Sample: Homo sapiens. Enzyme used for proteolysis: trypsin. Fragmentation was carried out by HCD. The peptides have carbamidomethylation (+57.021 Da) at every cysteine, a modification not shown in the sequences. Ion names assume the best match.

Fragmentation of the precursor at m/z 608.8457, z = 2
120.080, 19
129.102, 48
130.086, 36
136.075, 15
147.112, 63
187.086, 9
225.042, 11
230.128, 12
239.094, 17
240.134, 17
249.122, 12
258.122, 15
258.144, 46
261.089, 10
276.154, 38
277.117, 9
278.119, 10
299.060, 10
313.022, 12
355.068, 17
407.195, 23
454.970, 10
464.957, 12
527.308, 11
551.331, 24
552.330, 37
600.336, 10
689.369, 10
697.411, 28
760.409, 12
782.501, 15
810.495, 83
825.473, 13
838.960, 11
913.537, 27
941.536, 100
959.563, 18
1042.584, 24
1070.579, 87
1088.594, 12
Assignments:
ion	m/z
y1 +K	147.112
y2 +E	276.154
y3 +M	407.195
y8	959.563
b2 +AW	258.122
b4 +IR	527.308
b6 +VA	697.411
b7 +L	810.495
b8 +M	941.536
b9 +E	1070.579
y1-H2O	129.102
y1-NH3	130.086
y2-H2O	258.144
a2	230.128
a7	782.501
a8	913.537
a9	1042.584
precursor-NH3 2+	600.336
ME internal	261.089
Interpretation: AWIRVALMEK
Estimated confidence: very high, 99%
Modifications: none
Formula: C56H93N15O13S
Intensity explained: 70%
Precursor neutral mass: 1215.677 Da
Order not shown by the fragments: A1-W2, I3-R4, V5-A6